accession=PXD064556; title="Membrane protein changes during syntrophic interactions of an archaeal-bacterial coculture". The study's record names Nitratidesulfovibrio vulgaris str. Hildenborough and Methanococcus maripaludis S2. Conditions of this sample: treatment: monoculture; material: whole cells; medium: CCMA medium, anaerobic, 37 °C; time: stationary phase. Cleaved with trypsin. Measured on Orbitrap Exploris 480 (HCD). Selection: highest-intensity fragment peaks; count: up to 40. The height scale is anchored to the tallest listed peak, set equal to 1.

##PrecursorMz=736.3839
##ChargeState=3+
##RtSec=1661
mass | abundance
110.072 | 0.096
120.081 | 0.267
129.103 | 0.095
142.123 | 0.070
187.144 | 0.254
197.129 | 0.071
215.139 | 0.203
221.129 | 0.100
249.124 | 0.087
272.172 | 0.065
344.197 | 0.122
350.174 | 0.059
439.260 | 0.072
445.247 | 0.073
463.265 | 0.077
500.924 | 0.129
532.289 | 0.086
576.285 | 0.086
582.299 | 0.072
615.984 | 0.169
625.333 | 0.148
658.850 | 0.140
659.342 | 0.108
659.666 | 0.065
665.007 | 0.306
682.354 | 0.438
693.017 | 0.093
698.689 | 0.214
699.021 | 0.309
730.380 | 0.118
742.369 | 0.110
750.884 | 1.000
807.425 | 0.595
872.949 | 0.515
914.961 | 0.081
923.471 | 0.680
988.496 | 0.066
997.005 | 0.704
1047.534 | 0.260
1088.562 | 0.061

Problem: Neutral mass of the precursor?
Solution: In daltons, 2206.130, from (m/z − 1.00728) × 3.

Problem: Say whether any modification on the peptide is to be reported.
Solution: None.

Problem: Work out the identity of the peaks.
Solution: 272.172 [y2 +PR], 439.260 [y7++], 532.289 [y9++ +GE], 625.333 [y10++ +W], 682.354 [y11++ +N], 750.884 [y12++ +H], 807.425 [y13++ +I], 872.949 [y14++ +M], 923.471 [y15++ +T], 615.984 [y15+++], 997.005 [y16++ +F], 665.007 [y16+++], 1047.534 [y17++ +T], 698.689 [y17+++], 215.139 [b2 +LT], 742.369 [y12-NH3++], 914.961 [y15-NH3++], 988.496 [y16-NH3++], 197.129 [b2-H2O], 344.197 [b3-H2O], 445.247 [b4-H2O], 576.285 [b5-H2O], 187.144 [a2], 730.380 [precursor-H2O+++], 221.129 [internal TF-CO], 249.124 [internal TF], 350.174 [internal TFT], 110.072 [H immonium], 120.081 [F immonium], 699.021 [y17+++ isotope]

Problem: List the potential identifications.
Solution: LTFTMIHNWGENVHVRPR
Match confidence: very strong, 99%